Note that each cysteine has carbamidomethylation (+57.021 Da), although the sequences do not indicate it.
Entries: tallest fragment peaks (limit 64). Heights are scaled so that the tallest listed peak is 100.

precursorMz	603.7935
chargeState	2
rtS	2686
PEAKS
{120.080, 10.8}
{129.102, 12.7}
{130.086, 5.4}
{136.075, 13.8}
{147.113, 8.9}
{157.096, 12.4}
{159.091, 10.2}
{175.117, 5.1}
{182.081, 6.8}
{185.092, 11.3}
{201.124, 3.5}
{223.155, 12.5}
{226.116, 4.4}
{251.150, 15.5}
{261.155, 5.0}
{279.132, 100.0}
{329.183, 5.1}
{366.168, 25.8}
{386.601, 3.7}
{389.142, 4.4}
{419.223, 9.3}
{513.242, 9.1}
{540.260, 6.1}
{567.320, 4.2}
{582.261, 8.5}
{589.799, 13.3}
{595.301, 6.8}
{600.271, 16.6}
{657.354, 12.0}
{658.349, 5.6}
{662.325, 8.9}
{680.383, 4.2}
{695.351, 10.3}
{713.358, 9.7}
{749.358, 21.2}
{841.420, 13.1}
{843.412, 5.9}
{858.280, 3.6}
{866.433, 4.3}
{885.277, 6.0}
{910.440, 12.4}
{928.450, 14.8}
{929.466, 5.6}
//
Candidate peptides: {"HIDFSLQSPY": "high, 98%"}
Share of listed intensity explained: 64%
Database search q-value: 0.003
Organism: Caenorhabditis elegans
Precursor neutral mass: 1205.572 Da
Fragment assignments: 120.080: imm(F); 136.075: imm(Y); 157.096: SP-CO internal; 182.081: y1; 185.092: SP internal; 201.124: SL internal; 223.155: a2; 251.150: b2; 279.132: y2; 329.183: SLQ internal; 366.168: y3; 513.242: b4; 582.261: b5-H2O; 600.271: b5; 695.351: b6-H2O; 713.358: b6; 841.420: b7; 910.440: b8-H2O; 928.450: b8

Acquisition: Sample organism: Caenorhabditis elegans. Sample conditions: material: embryos; treatment: heat stress (26 °C); extract: GFP-Trap immunoprecipitation. Cleavage enzyme: trypsin. Precursors were fragmented using HCD; instrument: Orbitrap Exploris 480.